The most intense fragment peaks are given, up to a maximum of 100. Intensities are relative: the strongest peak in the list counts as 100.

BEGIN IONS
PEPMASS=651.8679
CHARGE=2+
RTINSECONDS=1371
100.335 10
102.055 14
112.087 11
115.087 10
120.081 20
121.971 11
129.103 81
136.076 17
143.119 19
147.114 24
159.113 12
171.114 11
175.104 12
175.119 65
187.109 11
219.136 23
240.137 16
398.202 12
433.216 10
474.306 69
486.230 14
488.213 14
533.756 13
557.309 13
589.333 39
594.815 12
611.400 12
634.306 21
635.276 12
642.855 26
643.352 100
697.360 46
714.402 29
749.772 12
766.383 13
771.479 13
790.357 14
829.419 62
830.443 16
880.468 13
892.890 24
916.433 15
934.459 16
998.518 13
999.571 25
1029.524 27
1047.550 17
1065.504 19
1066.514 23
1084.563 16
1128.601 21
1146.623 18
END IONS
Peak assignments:
175.119  y_1 +R
474.306  y_4 +SLV
589.333  y_5 +D
934.459  y_8 +MVD
1047.550  y_9 +I
1146.623  y_10 +V
714.402  b_6
829.419  b_7 +D
1029.524  b_9 +SL
1128.601  b_10 +V
697.360  b_6-NH3
642.855  precursor-H2O^2
643.352  precursor-NH3^2
112.087  immonium R-NH3
Proposed sequence: RVIMVDDSLVR - almost certain
Mods: none
Calculated mass: 1301.7126 Da
Precursor error: +6.7 ppm
Backbone bonds with an ion: 7 of 10
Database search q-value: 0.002
Observed mass: 1301.721 Da
Order not fixed by the main ion series: M4-D6, S8-L9

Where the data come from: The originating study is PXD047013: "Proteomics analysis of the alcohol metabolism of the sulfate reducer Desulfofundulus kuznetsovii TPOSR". The sample originates from Desulfofundulus sp. TPOSR. The sample: strain: TPOSR (DSM 110707); genome: GCF_011393055.1; material: cells; treatment: methanol (20 mM) as electron donor; time: mid-exponential phase. For digestion, trypsin was used. The measurements used Orbitrap Exploris 480 as the mass spectrometer and HCD for fragmentation.